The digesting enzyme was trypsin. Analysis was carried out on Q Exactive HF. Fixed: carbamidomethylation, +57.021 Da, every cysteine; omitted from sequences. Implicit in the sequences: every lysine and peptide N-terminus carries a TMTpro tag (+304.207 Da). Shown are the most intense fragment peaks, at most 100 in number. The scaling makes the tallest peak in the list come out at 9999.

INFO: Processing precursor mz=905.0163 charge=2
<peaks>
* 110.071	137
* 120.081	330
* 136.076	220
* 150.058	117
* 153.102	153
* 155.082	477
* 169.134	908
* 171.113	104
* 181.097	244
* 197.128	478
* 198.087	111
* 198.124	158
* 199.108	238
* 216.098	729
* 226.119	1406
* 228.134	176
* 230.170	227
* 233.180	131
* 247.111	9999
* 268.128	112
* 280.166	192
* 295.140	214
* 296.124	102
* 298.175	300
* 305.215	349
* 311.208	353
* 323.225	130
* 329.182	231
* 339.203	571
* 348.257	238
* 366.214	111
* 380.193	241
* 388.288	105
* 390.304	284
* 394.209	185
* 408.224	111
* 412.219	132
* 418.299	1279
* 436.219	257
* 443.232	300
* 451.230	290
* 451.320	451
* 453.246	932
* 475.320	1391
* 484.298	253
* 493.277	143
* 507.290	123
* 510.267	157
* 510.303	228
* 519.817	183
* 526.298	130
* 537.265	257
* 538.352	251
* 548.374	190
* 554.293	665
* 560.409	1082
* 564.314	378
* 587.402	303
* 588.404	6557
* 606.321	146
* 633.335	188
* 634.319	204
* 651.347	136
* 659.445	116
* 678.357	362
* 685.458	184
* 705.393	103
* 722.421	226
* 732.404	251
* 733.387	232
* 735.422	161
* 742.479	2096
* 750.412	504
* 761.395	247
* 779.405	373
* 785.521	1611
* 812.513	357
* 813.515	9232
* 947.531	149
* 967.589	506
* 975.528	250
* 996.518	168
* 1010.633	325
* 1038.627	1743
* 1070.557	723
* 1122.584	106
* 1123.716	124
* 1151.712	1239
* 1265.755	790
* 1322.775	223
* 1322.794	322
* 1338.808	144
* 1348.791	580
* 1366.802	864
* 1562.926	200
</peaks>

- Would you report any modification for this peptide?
  The answer is no.

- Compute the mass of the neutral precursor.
  1808.018 Da, obtained as 2 × (m/z − 1.00728).

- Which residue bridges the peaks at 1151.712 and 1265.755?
  Here the gap is 114.043, a match for asparagine (N) with its residue mass of 114.043.

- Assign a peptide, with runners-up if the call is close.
  LGLPGAPGALNTPVPM
Reliability: 99%

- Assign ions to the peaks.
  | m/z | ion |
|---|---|
| 150.06 | y1 |
| 155.08 | int. PG |
| 169.13 | int. PV-CO |
| 171.11 | int. GL |
| 181.10 | int. TP-H2O |
| 197.13 | int. PV |
| 198.09 | int. NT-H2O |
| 199.11 | int. TP |
| 216.10 | int. NT |
| 226.12 | int. PGA |
| 228.13 | int. LN |
| 247.11 | y2 |
| 280.17 | int. TPV-H2O |
| 298.18 | int. TPV |
| 305.22 | cleaved tag |
| 329.18 | int. LNT |
| 339.20 | int. LPGA |
| 380.19 | int. PGAPG |
| 390.30 | a1 |
| 412.22 | int. NTPV |
| 418.30 | b1 |
| 443.23 | y4 |
| 451.23 | int. PGAPGA |
| 453.25 | int. PGALN |
| 475.32 | b2 |
| 554.29 | int. PGALNT |
| 560.41 | a3 |
| 588.40 | b3 |
| 685.46 | b4 |
| 742.48 | b5 |
| 785.52 | a6 |
| 813.52 | b6 |
| 967.59 | b8 |
| 996.52 | y10 |
| 1010.63 | a9 |
| 1038.63 | b9 |
| 1123.72 | a10 |
| 1151.71 | b10 |
| 1265.76 | b11 |
| 1338.81 | a12 |
| 1348.79 | b12-H2O |
| 1366.80 | b12 |
| 1562.93 | b14 |

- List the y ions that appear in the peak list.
  y1, y2, y4 and y10.

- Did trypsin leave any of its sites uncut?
  None.

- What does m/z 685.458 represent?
  The identity of the m/z 685.458 peak is b4: the first 4 residues (LGLP), charge 1+.

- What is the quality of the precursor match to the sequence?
  The computed m/z is 905.0168; the error is therefore -0.6 ppm.